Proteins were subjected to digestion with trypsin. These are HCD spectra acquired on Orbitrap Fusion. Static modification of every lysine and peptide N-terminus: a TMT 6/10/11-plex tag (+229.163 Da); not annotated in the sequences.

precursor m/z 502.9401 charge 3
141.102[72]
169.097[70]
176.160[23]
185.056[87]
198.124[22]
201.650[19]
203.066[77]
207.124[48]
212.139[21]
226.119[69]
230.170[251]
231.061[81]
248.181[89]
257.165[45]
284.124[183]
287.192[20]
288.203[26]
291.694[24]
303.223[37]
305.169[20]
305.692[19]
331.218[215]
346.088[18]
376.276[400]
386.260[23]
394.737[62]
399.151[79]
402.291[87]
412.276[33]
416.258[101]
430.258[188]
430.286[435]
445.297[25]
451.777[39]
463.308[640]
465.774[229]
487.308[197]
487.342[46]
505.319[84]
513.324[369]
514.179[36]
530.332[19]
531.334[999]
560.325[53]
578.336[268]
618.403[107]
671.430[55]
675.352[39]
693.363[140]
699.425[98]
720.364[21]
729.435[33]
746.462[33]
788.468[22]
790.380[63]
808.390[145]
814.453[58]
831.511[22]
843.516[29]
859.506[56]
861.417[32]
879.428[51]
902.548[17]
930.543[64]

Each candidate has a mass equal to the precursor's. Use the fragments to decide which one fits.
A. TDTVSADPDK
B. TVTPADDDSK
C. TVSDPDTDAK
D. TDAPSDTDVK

TVTPADDDSK (B).

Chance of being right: 0.99
Ion assignments:
  141.102 PA-CO internal
  169.097 PA internal
  185.056 DS-H2O internal
  203.066 DS internal
  230.170 cleaved tag
  231.061 DD internal
  284.124 PAD internal
  303.223 a1
  331.218 b1
  346.088 DDD internal
  376.276 y1
  399.151 PADD internal
  402.291 a2
  412.276 b2-H2O
  430.286 b2
  445.297 y2-H2O
  463.308 y2
  513.324 b3-H2O
  514.179 PADDD internal
  531.334 b3
  560.325 y3-H2O
  578.336 y3
  671.430 a5
  675.352 y4-H2O
  693.363 y4
  699.425 b5
  790.380 y5-H2O
  808.390 y5
  814.453 b6
  861.417 y6-H2O
  879.428 y6